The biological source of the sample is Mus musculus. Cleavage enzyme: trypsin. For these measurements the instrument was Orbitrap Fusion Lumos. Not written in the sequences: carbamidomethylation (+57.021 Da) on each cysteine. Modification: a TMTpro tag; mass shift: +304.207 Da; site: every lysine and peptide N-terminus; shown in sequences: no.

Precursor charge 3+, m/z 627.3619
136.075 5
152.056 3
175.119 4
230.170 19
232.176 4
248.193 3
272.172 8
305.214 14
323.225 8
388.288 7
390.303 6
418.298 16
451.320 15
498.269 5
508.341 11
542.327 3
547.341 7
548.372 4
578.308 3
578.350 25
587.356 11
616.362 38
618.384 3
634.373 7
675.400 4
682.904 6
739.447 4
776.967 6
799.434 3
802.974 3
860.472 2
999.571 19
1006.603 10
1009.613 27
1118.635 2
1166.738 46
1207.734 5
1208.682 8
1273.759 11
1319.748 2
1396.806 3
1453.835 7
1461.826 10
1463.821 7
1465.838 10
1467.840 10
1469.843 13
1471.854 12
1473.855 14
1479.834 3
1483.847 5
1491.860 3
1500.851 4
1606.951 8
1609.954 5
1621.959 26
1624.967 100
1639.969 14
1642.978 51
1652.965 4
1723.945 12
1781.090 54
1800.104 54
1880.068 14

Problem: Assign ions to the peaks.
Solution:
451.320: y1
508.341: y2
1166.738: y5
418.298: b1
547.341: b2
618.384: y6-H3PO4²⁺
682.904: y7-H3PO4²⁺
616.362: b3-H3PO4
390.303: a1
1880.068: parent
305.214: cleaved tag

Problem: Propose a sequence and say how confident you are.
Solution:
* LES(ph)PKEGK, probability 99%

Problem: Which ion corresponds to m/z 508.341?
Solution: The ion at m/z 508.341 is y2, corresponding to the last 2 residues (GK), charge 1+.

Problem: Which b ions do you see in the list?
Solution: b1 and b2.